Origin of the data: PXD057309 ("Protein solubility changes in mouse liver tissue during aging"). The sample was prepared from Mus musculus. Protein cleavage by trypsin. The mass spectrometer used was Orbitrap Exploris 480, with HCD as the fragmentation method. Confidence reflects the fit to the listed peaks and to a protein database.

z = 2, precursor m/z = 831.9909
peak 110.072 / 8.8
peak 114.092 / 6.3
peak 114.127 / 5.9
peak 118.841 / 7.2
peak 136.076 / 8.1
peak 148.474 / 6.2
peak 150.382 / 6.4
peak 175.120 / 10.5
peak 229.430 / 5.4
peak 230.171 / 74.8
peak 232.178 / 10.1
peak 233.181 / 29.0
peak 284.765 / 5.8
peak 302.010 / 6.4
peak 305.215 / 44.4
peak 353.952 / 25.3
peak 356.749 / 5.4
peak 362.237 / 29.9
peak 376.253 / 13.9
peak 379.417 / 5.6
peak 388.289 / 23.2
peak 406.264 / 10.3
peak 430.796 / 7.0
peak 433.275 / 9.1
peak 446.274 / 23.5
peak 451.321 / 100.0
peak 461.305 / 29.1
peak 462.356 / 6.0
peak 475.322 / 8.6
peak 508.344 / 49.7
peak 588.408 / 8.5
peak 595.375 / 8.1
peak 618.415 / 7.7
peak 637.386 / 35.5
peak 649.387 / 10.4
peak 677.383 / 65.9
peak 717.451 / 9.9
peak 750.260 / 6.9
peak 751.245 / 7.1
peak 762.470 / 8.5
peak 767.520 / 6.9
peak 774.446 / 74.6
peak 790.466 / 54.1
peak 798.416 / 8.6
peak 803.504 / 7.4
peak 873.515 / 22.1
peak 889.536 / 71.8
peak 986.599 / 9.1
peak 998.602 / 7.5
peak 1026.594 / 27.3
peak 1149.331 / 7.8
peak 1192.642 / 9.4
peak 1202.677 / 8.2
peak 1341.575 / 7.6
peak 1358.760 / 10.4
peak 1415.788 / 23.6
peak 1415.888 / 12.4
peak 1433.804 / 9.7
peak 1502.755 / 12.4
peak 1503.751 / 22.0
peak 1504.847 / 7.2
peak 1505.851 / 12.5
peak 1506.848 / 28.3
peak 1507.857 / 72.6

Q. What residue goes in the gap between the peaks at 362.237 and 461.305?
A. The gap is 99.068, which matches valine (V), residue mass 99.068.

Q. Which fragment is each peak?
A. [(451.321, "y1"), (508.344, "y2"), (637.386, "y3"), (774.446, "y4"), (873.515, "y5"), (986.599, "y6"), (1202.677, "y8"), (362.237, "b1"), (461.305, "b2"), (677.383, "b4"), (790.466, "b5"), (889.536, "b6"), (1026.594, "b7"), (649.387, "a4"), (762.470, "a5"), (998.602, "a7"), (110.072, "imm(H)"), (305.215, "tag ion")]

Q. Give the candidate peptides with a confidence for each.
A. (tmtpro)-GVSEIVHEGK(tmtpro)
Certainty: very high

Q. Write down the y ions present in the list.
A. y1, y2, y3, y4, y5, y6 and y8.

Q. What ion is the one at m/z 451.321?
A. m/z 451.321, ion y1, the last residue (K), charge 1+.